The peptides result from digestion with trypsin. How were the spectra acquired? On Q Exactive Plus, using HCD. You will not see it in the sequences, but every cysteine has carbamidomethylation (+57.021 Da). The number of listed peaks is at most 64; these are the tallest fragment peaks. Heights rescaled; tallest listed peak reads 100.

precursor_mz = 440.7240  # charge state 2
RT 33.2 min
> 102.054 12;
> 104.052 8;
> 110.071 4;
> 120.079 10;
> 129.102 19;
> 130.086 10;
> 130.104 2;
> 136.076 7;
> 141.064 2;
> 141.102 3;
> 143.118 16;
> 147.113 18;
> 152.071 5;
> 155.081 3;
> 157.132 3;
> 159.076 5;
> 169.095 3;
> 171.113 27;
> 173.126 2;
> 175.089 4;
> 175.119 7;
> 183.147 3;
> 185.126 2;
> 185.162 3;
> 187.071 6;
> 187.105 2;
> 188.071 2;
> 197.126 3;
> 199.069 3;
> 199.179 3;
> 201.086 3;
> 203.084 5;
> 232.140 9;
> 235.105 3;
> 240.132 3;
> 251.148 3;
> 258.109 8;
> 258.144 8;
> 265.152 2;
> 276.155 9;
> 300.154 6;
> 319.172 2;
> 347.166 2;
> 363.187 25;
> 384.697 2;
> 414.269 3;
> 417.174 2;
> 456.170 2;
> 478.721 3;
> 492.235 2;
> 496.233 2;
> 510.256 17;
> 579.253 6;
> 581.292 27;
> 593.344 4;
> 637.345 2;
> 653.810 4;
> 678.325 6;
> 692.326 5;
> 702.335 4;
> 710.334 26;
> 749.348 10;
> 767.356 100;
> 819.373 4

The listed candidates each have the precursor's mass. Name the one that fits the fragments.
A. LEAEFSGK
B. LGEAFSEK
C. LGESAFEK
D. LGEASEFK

B, that is, LGEAFSEK. Matching b and y ions: 2 for A, 9 for B, 7 for C and 7 for D.

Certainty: secure, 99%
Peak labels: 102.054 = Imm-E | 120.079 = Imm-F | 129.102 = y1-H2O | 130.086 = y1-NH3 | 130.104 = y1-H2O isotope | 143.118 = a2 | 147.113 = y1 | 159.076 = int. GE-CO | 171.113 = b2 | 187.071 = int. GE | 201.086 = int. EA | 235.105 = int. FS | 258.109 = int. GEA | 258.144 = y2-H2O | 276.155 = y2 | 300.154 = b3 | 363.187 = y3 | 510.256 = y4 | 581.292 = y5 | 692.326 = y6-H2O | 710.334 = y6 | 749.348 = y7-H2O | 767.356 = y7